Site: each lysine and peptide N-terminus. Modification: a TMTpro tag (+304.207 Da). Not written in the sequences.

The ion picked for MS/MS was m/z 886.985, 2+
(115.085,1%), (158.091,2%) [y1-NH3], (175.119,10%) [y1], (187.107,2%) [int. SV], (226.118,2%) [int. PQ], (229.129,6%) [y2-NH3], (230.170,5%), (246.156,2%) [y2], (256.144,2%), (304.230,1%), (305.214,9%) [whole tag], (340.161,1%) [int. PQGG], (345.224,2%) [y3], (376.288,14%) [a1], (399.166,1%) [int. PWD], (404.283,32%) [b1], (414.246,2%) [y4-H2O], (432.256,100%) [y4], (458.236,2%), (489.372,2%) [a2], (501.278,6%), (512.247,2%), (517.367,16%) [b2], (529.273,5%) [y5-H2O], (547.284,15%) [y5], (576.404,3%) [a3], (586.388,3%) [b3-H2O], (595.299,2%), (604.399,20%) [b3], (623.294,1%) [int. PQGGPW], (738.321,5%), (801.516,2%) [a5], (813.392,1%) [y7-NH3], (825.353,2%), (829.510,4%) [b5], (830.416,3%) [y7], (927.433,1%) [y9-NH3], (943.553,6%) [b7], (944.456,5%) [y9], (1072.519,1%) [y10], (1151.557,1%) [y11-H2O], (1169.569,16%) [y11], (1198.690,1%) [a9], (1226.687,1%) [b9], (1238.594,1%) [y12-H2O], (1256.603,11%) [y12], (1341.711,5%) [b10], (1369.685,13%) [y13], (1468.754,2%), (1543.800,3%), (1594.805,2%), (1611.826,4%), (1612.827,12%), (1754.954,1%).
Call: VLSPQGGPWDSVAR
Probability: 99%
Not ruled out: none found
Mods: only the fixed ones
Elemental formula: C73[13C]7H126N20[15N]2O23
Monoisotopic mass: 1771.9542 Da
Intensity explained: 86%
Species: Mus musculus
Measured neutral mass: 1771.955 Da
Order not shown by the fragments: P8-W9

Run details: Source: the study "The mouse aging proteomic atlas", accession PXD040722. Sample from Mus musculus. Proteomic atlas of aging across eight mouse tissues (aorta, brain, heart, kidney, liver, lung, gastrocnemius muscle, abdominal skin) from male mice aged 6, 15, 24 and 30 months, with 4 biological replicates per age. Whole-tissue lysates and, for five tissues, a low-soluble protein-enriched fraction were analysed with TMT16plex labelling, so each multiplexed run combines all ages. enzyme=trypsin. The mass spectrometer used for acquisition was Orbitrap Fusion Lumos.